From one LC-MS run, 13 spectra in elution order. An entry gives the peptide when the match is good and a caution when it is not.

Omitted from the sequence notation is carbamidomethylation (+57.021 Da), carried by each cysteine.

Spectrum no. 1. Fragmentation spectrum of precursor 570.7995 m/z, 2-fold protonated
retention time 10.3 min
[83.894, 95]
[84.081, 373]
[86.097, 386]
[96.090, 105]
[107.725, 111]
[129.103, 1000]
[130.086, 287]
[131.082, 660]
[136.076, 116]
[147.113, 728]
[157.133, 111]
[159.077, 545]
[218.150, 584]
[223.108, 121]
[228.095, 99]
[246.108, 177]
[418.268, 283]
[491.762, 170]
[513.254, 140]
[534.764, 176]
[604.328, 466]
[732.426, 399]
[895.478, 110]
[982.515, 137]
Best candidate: SASYKADTVAK (99%)
Intensity explained: 83%; Backbone bonds with an ion: 7 of 10; Specificity: one end was not made by the enzyme; Stretches of unproven order: S1-A2, A6-D7, T8-V9
Peak annotations: immonium K-NH3 84.081, y1-H2O 129.103, y1-NH3 130.086, a2 131.082, immonium Y 136.076, y1 147.113, b2 159.077, y2 218.150, b3-H2O 228.095, b3 246.108, y4 418.268, y9++ 491.762, y6 604.328, y7 732.426, y8 895.478, y9 982.515

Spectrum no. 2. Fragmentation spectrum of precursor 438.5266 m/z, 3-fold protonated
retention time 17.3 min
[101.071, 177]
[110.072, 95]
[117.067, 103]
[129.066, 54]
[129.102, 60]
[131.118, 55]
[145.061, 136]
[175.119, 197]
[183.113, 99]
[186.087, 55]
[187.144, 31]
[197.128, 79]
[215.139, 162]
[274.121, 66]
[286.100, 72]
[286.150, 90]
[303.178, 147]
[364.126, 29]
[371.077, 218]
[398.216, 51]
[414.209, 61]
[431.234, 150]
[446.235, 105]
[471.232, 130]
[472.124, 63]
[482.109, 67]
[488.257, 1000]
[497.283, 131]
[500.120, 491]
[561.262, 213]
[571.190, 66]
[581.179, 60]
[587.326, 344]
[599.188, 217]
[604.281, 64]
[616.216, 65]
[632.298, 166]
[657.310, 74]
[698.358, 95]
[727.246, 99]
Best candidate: SGSDEVQVGQQR, carrying an aluminium ion in place of three protons (+23.958 Da) at an undetermined site (90%)
Peak annotations: immonium Q 101.071, a2 117.067, b2 145.061, y1 175.119, int GQ 186.087, y2-NH3 286.150, y2 303.178, b4 371.077, y3-NH3 414.209, y3 431.234, y4-NH3 471.232, a5 472.124, b5-H2O 482.109, y4 488.257, b5 500.120, a6 571.190, b6-H2O 581.179, y5 587.326, b6 599.188, y6-NH3 698.358, b7 727.246

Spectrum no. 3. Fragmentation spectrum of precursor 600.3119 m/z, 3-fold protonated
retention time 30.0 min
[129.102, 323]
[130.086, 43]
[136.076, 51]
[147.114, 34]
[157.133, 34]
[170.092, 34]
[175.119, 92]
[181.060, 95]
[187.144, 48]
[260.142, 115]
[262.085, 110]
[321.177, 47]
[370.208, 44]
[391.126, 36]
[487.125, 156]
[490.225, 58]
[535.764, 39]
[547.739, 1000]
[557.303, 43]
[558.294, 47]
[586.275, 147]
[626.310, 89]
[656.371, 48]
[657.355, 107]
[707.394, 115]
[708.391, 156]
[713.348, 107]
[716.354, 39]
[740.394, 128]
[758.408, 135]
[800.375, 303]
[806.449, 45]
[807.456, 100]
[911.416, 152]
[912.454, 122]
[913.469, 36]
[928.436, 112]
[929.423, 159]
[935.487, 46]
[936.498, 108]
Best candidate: TGKAAQ[Deamidated]VTIQSSGTFSSK (85%) or something else (15%)
Intensity explained: 35%; Backbone bonds with an ion: 9 of 17; Stretches of unproven order: T1-Q6, G13-F15
Peak annotations: y1-H2O 129.102, y1-NH3 130.086, y1 147.114, y3 321.177, b6 558.294, y6 626.310, b7 657.355, y7 713.348, b8-H2O 740.394, b8 758.408, y8 800.375, y9-NH3 911.416, y9 928.436

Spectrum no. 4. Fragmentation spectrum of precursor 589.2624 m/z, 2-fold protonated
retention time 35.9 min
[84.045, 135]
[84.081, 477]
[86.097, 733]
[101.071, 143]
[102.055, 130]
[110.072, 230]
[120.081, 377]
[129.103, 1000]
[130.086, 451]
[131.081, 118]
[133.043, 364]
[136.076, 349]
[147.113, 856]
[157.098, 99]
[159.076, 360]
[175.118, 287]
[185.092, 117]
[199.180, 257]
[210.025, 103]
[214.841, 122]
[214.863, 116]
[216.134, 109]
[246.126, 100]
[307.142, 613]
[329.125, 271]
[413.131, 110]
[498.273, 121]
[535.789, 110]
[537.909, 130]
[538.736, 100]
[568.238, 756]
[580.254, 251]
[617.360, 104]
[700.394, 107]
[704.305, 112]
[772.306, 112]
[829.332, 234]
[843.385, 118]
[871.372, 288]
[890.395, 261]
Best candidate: TGESVEFVCK plus a sodium ion in place of a proton (+21.982 Da), site not determined (90%)
Peak annotations: immonium E-H2O 84.045, immonium K-NH3 84.081, immonium E 102.055, immonium F 120.081, y1-H2O 129.103, y1-NH3 130.086, a2 131.081, immonium C(cam) 133.043, y1 147.113, b2 159.076, y2 307.142, y9++ 538.736, p-H2O++ 580.254, y5 704.305, b7 772.306, a8 843.385, b8 871.372, y7 890.395

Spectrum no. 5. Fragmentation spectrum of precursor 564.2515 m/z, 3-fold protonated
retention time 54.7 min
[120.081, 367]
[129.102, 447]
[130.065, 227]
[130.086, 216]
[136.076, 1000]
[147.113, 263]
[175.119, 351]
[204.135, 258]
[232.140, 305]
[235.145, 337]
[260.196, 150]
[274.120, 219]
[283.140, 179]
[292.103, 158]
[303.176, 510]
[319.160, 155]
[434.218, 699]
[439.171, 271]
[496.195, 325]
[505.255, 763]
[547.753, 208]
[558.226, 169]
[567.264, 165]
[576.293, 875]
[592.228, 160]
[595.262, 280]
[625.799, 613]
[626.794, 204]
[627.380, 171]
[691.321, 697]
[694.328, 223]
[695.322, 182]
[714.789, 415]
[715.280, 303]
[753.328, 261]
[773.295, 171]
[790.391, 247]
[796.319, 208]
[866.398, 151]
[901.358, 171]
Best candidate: none found

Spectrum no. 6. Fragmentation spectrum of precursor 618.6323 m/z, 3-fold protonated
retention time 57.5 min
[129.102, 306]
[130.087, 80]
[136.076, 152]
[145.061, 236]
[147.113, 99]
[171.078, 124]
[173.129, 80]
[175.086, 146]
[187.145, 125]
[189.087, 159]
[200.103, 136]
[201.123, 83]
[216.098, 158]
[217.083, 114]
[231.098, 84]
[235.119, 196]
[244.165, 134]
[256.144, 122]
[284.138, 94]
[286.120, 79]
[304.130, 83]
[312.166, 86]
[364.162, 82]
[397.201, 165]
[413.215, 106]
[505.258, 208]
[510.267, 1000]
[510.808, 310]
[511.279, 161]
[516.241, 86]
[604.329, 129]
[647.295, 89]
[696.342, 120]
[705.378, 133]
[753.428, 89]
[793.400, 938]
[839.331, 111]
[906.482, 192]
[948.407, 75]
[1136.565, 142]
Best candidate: SGAQATW[Oxidation]TELPWPHEK (90%)
Intensity explained: 67%; Backbone bonds with an ion: 10 of 15; Stretches of unproven order: S1-G2, Q4-T6, T8-E9, H14-E15
Peak annotations: y1-H2O 129.102, y1-NH3 130.087, b2 145.061, y1 147.113, int AQ 200.103, b3 216.098, int TE 231.098, int PH 235.119, int PW-CO 256.144, int PW 284.138, int TW[Oxidation]-H2O 286.120, int TW[Oxidation] 304.130, int PHE 364.162, y6++ 397.201, y3 413.215, y4 510.267, b6 516.241, int PWPHE 647.295, y5 696.342, y6 793.400, y7 906.482, b9 948.407, y9 1136.565

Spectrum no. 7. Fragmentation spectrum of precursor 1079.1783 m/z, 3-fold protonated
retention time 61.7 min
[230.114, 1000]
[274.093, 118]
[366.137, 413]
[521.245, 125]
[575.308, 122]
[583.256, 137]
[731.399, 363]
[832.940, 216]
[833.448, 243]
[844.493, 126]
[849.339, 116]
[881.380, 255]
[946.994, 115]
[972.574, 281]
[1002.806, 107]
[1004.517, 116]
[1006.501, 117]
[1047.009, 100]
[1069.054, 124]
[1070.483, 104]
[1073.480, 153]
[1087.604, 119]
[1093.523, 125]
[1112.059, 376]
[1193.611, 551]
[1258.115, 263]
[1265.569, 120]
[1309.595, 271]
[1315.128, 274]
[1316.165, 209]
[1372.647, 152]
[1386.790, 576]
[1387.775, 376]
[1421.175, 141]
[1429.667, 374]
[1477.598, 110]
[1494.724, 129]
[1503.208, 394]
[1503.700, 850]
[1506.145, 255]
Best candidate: TQFNN[Deamidated]NEYSQDLDAYNTKDKIGVELTGR as its M+1 isotope (80%) or TQFN[Deamidated]NNEYSQDLDAYNTKDKIGVELTGR as its M+1 isotope (10%)
Peak annotations for the first candidate: b2 230.114, y5 575.308, y7 731.399, y15++ 832.940, y15++ M+1 833.448, y8 844.493, b7 849.339, y17++ 946.994, y9 972.574, y18++ 1004.517, y10 1087.604, y20++ 1112.059, y21++ 1193.611, y22++ 1258.115, y23++ 1315.128, y24++ 1372.647, y25-NH3++ 1421.175, y25++ 1429.667, y26++ 1503.208, y26++ M+1 1503.700

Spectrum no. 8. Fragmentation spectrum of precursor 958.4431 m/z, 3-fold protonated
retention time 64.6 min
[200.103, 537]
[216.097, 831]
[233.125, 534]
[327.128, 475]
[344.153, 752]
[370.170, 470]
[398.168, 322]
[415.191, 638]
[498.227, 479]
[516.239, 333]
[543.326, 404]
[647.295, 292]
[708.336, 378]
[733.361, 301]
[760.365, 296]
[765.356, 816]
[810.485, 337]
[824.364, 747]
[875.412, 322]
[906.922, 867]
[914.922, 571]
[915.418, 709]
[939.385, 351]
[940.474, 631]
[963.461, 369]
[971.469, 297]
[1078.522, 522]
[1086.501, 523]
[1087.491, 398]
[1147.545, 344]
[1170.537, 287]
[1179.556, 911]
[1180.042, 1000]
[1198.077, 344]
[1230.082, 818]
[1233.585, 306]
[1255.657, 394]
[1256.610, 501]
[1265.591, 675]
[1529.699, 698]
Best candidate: SGAQATWTELPW[Oxidation]PHEKVDGALCM[Oxidation]EK (20%) or SGAQATW[Oxidation]TELPWPHEKVDGALCM[Oxidation]EK (15%) or something else (65%)
Peak annotations for the first candidate: int AQ 200.103, b3 216.097, b4-NH3 327.128, b4 344.153, b5-NH3 398.168, b5 415.191, b6-H2O 498.227, b6 516.239, y13-CH4SO++ 733.361, y7-CH4SO 760.365, y13++ 765.356, y7 824.364, y15++ 914.922, y15++ M+1 915.418, y8 939.385, y16++ 971.469, y18++ 1086.501, y19-CH4SO++ 1147.545, y19-H2O++ 1170.537, y19++ 1179.556, y20-CH4SO++ 1198.077, y20++ 1230.082, y21-CH4SO++ 1233.585, y21-H2O++ 1256.610, y21++ 1265.591, y13 1529.699

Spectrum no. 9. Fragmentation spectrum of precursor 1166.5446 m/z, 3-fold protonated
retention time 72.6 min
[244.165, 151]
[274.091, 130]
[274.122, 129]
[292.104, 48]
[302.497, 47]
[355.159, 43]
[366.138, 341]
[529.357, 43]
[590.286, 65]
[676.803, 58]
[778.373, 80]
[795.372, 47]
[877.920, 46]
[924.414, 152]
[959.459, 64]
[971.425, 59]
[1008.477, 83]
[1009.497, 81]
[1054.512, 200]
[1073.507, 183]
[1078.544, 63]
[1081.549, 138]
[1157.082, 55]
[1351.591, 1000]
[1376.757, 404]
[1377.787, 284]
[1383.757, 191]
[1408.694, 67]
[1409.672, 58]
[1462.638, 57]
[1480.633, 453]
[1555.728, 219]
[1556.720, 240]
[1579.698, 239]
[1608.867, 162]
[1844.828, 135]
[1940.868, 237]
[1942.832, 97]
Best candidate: LCMAALKHQ[Deamidated]PQEFPTYVEPTNDEICEAFR as its M+2 isotope (85%) or something else (15%)
Intensity explained: 53%; Backbone bonds with an ion: 9 of 28; Stretches of unproven order: L1-C2, M3-Q9, P10-E12, P14-Y16, P19-D22, I24-R29
Peak annotations: b2 274.122, int Q[Deamidated]PQ 355.159, b13++ 778.373, y6 795.372, y7 924.414, b17++ 1008.477, b9 1054.512, y11 1351.591, b12 1408.694, y12-H2O 1462.638, y12 1480.633, b13 1555.728, b13 M+1 1556.720, y13 1579.698, y16 1940.868

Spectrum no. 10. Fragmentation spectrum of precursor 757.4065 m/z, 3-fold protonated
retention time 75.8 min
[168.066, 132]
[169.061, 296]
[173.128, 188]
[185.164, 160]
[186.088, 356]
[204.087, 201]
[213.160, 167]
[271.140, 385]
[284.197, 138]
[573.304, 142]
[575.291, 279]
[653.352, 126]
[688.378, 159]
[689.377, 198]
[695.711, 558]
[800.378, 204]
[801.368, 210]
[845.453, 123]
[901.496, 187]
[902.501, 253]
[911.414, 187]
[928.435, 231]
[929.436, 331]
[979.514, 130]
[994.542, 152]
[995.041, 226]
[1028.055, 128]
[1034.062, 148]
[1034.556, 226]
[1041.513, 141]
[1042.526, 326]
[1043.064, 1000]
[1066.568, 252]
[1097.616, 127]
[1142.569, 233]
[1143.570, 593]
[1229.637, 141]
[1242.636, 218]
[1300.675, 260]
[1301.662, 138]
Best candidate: GQPSVLQVVNLPIVERPVCK with a calcium ion in place of two protons (+37.947 Da); the site is not settled (40%) or something else (60%)
Peak annotations: b2-NH3 169.061, b2 186.088, y18+++ 695.711, y15++ 901.496, y17++ 994.542, y17++ M+1 995.041, y18-H2O++ 1034.062, y18-NH3++ 1034.556, y18++ 1043.064

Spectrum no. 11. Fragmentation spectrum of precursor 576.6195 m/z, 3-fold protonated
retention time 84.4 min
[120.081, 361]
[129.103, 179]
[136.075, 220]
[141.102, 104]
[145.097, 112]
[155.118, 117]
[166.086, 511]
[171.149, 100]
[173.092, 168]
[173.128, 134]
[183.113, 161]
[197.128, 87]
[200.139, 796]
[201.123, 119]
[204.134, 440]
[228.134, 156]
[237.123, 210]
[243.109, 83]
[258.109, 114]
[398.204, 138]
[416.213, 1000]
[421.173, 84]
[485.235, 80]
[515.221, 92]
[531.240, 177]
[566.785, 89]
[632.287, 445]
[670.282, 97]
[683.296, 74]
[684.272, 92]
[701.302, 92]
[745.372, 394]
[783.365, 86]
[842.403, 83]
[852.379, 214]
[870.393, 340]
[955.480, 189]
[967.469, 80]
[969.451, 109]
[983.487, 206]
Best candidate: NIQEYLSILTDPDGK + a sodium ion in place of a proton (+21.982 Da) (site open) (90%)
Peak annotations: y1-H2O 129.103, immonium Y 136.075, int LS-CO 173.128, int LS-H2O 183.113, a2 200.139, int LS 201.123, y2 204.134, b2 228.134, y4-H2O 398.204, y4 416.213, y5 531.240, y6 632.287, b5 670.282, y7 745.372, b6 783.365, a7 842.403, b7-H2O 852.379, b7 870.393, a8 955.480, b8 983.487

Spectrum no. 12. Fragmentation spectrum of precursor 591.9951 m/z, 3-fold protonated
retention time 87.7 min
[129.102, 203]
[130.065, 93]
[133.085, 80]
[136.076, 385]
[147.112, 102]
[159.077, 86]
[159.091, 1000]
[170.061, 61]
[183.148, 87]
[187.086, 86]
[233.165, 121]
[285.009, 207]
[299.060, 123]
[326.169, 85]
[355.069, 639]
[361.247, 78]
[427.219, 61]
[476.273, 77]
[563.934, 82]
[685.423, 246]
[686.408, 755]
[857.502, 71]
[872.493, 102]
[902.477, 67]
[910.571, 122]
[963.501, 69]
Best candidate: FICPLTGLWPIN[Deamidated]TLK (80%) or something else (20%)
Peak annotations: y1-H2O 129.102, y1 147.112, int TG 159.077, immonium W 159.091, a2 233.165, int PIN[Deamidated] 326.169, y3 361.247, int PIN[Deamidated]T 427.219, y4 476.273, y6 686.408, y7 872.493, b8 902.477

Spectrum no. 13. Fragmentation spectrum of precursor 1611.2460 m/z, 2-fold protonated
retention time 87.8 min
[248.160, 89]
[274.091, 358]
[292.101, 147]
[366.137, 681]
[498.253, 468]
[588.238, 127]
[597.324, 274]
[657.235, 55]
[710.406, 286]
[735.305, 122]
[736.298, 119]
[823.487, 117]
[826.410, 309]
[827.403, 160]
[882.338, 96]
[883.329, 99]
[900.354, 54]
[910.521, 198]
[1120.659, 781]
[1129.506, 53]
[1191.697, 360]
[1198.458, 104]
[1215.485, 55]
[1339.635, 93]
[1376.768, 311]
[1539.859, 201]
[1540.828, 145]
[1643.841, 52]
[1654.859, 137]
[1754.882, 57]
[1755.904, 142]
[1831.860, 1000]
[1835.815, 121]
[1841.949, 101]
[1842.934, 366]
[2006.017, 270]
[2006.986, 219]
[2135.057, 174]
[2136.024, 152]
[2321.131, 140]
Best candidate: EYANQFM[Oxidation]WEYSTN[Deamidated]YGQAPLSLLVSYTK as its M+1 isotope (90%)
Intensity explained: 58%; Backbone bonds with an ion: 16 of 26; Stretches of unproven order: E1-M7, G15-Q16, P18-L19, S24-Y25, T26-K27
Peak annotations: y2 248.160, y4 498.253, b5-H2O 588.238, y5 597.324, y6 710.406, b6-H2O 735.305, b6-NH3 736.298, y7 823.487, b7-H2O 882.338, b7-NH3 883.329, b7 900.354, y8 910.521, y10 1120.659, y11 1191.697, b9-NH3 1198.458, b9 1215.485, y13 1376.768, y14 1539.859, y15 1654.859, y16 1755.904, y17 1842.934, y18 2006.017, y19 2135.057, y20 2321.131

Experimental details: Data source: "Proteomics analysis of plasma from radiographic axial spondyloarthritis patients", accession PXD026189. Sample species: Homo sapiens. Recorded for this sample: material: depleted plasma; time: baseline; treatment: none (pre-treatment); clinical group: axial spondyloarthritis, responder. Digest: trypsin. Note that the instrument was Q Exactive HF.